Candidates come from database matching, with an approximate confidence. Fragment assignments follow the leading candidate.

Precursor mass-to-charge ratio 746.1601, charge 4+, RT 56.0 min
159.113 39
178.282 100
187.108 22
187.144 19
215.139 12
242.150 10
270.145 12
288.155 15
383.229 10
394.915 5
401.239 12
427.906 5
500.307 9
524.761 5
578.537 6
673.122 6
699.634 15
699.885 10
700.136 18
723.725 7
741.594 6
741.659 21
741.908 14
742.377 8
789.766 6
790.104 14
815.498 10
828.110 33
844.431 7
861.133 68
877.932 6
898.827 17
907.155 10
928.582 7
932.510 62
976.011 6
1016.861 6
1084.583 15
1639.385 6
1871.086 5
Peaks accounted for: 861.133 = y24^3 | 932.510 = y26^3 | 159.113 = a2 | 828.110 = y23^3 | 187.108 = b2 | 741.659 = prec-H2O^4 | 187.144 = internal TI-CO | 700.136 = y26^4 2nd isotope | 898.827 = y25^3 | 1084.583 = y20^2 | 288.155 = b3 | 699.634 = y26^4 | 741.908 = prec-NH3^4 | 790.104 = y22^3 isotope | 215.139 = internal TI | 401.239 = b4 | 270.145 = b3-H2O | 699.885 = y26^4 isotope | 383.229 = b4-H2O | 815.498 = y8 | 500.307 = b5 | 928.582 = y9 | 789.766 = y22^3
Proposed sequence: SVTIVDAKPGEEATWQEVLLSSGKPLVK [probable, 90%]
Modifications: none
Formula: C134H221N33O43
Calculated monoisotopic mass: 2980.6121 Da
Precursor mass error: -0.3 ppm
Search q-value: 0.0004
Organism: Bacillus subtilis
Neutral mass: 2980.611 Da

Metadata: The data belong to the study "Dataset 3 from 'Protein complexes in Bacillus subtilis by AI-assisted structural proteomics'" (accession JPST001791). The specimen is from Bacillus subtilis subsp. subtilis str. 168. Proteins were digested with trypsin. These spectra were measured on Orbitrap Fusion Lumos.